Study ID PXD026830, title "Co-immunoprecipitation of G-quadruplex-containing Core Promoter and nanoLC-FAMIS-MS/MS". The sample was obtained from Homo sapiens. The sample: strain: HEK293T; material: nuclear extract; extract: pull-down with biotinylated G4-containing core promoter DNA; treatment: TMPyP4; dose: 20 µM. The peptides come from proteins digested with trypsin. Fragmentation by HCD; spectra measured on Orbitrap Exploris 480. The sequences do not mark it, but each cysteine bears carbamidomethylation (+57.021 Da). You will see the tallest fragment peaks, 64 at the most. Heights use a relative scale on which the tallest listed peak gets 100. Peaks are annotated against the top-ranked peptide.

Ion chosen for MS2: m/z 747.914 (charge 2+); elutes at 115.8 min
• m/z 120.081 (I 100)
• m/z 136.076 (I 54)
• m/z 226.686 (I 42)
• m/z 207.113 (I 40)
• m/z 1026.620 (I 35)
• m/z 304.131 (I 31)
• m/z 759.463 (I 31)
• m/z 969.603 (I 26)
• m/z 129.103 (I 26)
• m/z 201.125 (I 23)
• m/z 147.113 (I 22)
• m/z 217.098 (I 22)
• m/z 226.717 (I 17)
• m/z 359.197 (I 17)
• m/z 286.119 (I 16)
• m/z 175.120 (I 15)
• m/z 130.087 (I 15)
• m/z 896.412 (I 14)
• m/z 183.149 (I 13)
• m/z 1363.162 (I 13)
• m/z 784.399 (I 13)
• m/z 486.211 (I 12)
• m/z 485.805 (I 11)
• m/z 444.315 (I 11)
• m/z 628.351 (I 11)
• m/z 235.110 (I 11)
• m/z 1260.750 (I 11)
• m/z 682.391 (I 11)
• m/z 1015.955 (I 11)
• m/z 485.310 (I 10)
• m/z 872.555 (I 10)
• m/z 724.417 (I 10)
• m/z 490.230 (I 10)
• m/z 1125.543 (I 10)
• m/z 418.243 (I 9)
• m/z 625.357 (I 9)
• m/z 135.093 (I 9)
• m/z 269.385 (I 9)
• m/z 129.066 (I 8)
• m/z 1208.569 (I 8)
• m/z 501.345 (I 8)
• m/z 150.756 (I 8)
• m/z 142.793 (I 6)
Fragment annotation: [(147.11, "y1+"), (444.32, "y4+"), (759.46, "y7+"), (872.56, "y8+"), (969.60, "y9+"), (485.31, "y9++"), (1026.62, "y10+"), (235.11, "b2+"), (129.10, "y1-H2O+"), (130.09, "y1-NH3+"), (217.10, "b2-H2O+"), (304.13, "b3-H2O+"), (207.11, "a2+"), (201.13, "internal IS"), (625.36, "internal PISEVV"), (120.08, "F immonium")]
Candidates, best first: {"FSSFGPISEVVVVK": "99%"}
Elemental formula: C71H111N15O20
Calculated monoisotopic mass: 1493.8130 Da
Share of listed intensity explained: 53%
Bonds covered: 7 of 13
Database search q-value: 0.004
From protein: RNA-binding protein 3 (RBM3, P98179)
Residues: 26-39
Neutral mass: 1493.813 Da
Peptide ends: one end was not made by the enzyme
Order not shown by the fragments: F1-S2, S3-F4, S8-V10